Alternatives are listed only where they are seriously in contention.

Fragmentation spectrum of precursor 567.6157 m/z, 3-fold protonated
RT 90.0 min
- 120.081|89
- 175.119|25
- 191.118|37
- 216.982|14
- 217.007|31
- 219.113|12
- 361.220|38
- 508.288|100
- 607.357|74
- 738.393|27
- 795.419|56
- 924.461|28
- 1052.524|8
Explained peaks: 175.119 y1+ +R; 361.220 y3+ +SV; 508.288 y4+ +F; 607.357 y5+ +V; 738.393 y6+ +M; 795.419 y7+ +G; 924.461 y8+ +E; 1052.524 y9+ +Q; 219.113 b2+ +AF; 191.118 a2+; 120.081 F immonium
Interpretation: AFTSLEQEGMVFSVR [99%]
Formula: C75H117N19O24S | Calculated monoisotopic mass: 1699.8240 Da | Precursor error: +0.8 ppm | Matched intensity: 92% | Bonds covered: 9 of 14 | From protein: GntR family transcriptional regulator (IGS65_002340, A0AAX1K3N4) | Protein positions: 54-68 | Species: Streptococcus mutans | Observed mass: 1699.825 Da

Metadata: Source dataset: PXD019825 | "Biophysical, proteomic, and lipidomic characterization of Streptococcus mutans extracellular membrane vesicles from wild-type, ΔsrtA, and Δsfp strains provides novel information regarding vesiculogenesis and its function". Source species: Streptococcus mutans serotype C. Sample conditions: material: cytoplasmic membrane; medium: Terleckyj defined medium; genotype: sfp deletion. Protein cleavage by trypsin. The instrument was Q Exactive HF.